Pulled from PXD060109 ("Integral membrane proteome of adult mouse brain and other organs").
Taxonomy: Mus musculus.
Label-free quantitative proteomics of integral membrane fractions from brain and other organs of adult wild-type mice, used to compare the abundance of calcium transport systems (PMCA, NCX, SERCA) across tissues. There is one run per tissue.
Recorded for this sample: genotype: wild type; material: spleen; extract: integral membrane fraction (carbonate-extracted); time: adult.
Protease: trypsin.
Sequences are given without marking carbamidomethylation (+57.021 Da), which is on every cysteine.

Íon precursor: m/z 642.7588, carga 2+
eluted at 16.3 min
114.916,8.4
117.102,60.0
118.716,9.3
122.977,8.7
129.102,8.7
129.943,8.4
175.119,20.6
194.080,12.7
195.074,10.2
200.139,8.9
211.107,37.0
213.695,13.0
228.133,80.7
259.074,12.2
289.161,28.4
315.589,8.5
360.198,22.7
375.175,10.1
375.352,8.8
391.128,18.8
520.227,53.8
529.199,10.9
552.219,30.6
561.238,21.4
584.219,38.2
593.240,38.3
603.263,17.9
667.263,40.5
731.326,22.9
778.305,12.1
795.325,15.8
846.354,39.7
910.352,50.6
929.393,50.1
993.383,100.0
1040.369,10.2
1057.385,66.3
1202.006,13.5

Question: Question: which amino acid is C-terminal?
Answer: The residue is arginine (R).

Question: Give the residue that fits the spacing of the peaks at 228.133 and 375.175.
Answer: Peak-to-peak difference 147.042; matches methionine (M) with oxidation, residue mass 147.035.

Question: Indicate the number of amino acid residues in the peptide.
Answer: It contains 10 residues.

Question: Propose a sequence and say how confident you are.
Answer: VQM[+15.9949]DQM[+15.9949]CANR
Match confidence: secure

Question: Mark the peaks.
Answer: 993.383 y8-CH4SO; 228.133 b2; 1057.385 y8; 520.227 y4; 910.352 y7; 667.263 y5; 846.354 y7-CH4SO; 584.219 y9-H2O²⁺; 211.107 b2-NH3; 289.161 y2; 731.326 y6-CH4SO; 360.198 y3; 175.119 y1; 391.128 internal QM[+15.9949]D; 603.263 y5-CH4SO; 795.325 y6; 778.305 y6-NH3; 529.199 y8²⁺; 1040.369 y8-NH3; 375.175 b3; 200.139 a2

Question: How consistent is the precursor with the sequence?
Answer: The error is -2.0 ppm relative to the theoretical m/z of 642.7601.

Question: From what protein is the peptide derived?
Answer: Cathepsin G (Ctsg, P28293), residues 166 to 175.

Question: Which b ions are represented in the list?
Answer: b2 and b3.